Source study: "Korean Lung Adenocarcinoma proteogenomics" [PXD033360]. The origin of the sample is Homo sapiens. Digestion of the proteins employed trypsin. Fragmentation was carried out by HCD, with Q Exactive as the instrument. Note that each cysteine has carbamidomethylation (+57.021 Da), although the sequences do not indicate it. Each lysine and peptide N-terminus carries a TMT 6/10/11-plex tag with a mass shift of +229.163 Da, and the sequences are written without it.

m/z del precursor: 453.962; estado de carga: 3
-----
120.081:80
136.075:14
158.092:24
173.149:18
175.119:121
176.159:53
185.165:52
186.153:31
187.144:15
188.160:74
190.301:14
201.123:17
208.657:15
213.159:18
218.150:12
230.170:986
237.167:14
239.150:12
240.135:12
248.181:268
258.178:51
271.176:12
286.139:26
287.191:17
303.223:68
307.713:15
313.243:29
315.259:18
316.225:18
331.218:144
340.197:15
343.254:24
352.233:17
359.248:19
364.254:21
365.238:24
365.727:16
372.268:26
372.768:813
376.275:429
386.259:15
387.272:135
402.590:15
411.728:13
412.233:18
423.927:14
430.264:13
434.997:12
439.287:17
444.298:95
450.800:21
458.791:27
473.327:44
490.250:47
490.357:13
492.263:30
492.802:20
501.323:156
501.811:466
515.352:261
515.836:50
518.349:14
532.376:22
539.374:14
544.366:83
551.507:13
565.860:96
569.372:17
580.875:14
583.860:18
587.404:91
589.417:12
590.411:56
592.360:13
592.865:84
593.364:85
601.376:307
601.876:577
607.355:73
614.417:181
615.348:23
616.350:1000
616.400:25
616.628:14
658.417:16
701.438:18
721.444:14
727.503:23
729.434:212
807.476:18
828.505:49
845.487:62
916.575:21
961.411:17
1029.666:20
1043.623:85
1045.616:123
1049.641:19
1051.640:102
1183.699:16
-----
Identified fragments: {"b4+": 616.350, "whole tag": 230.170, "y4++": 372.768, "y1+": 376.275, "y2-NH3+": 515.352, "b5+": 729.434, "y3-NH3+": 614.417, "b3+": 501.323, "b1+": 331.218, "b2+": 444.298, "a1+": 303.223, "internal LV-CO": 185.165, "y2-NH3++": 258.178, "b6+": 828.505, "a3+": 473.327, "y6++": 458.791, "internal LGD": 286.139, "y4-NH3+": 727.503, "y2+": 532.376, "y4-NH3++": 364.254, "y6+": 916.575, "b7++": 492.802, "y7+": 1029.666, "y1-NH3+": 359.248, "y3++": 316.225, "internal LV": 213.159, "a5+": 701.438, "y5+++": 287.191, "y3-NH3++": 307.713}
Candidate: TLGDLVRK (0.99)
Modified residues: only the fixed ones | Elemental formula: C55[13C]8H112N14[15N]2O16 | Monoisotopic mass: 1358.8651 Da | Explained intensity: 55% | Bond coverage: 7 of 7 | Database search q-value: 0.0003 | Protein match: Stalled ribosome sensor GCN1 (GCN1, Q92616) | Location: 1948-1955 | Protein's organism: Homo sapiens | Measured neutral mass: 1358.864 Da | Residues whose order the peaks leave open: none